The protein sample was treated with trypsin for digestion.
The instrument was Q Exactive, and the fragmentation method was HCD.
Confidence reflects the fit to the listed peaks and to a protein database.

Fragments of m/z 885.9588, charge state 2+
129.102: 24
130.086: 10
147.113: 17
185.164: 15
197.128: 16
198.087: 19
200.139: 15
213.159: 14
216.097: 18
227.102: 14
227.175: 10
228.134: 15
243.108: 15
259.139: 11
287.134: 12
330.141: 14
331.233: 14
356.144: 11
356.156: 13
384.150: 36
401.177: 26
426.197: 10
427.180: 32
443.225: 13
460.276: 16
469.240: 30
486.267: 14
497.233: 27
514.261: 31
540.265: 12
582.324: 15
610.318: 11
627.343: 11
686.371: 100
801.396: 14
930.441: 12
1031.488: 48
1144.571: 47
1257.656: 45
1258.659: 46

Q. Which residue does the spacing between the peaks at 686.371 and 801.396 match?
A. The gap amounts to 115.025; the matching residue is aspartate (D) at residue mass 115.027.

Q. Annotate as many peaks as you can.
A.
ion	m/z
y1-H2O	129.10
y1-NH3	130.09
y1	147.11
b3-H2O	198.09
int NI-CO	200.14
b3	216.10
int PE	227.10
int IL	227.18
int NI	228.13
int GAN	243.11
a4	259.14
b4	287.13
int SGAN	330.14
y3	331.23
int PEE	356.14
b5-NH3	384.15
b5	401.18
int PEEA	427.18
y4	460.28
a6	486.27
b6-NH3	497.23
b6	514.26
int PEEAI	540.27
b7-NH3	610.32
b7	627.34
y6	686.37
y7	801.40
y8	930.44
y9	1031.49
y10	1144.57
y11	1257.66
y11 iso1	1258.66

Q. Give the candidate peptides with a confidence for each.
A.
- ASGANILLTEDPEEAIK [99%]

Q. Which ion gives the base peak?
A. It is y6 at m/z 686.371: the last 6 residues (PEEAIK), charge 1+.

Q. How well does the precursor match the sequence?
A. Compared with the calculated m/z (885.9596), the error amounts to -0.9 ppm.

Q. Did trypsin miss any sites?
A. None were missed.

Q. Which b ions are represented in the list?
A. b3, b4, b5, b6 and b7.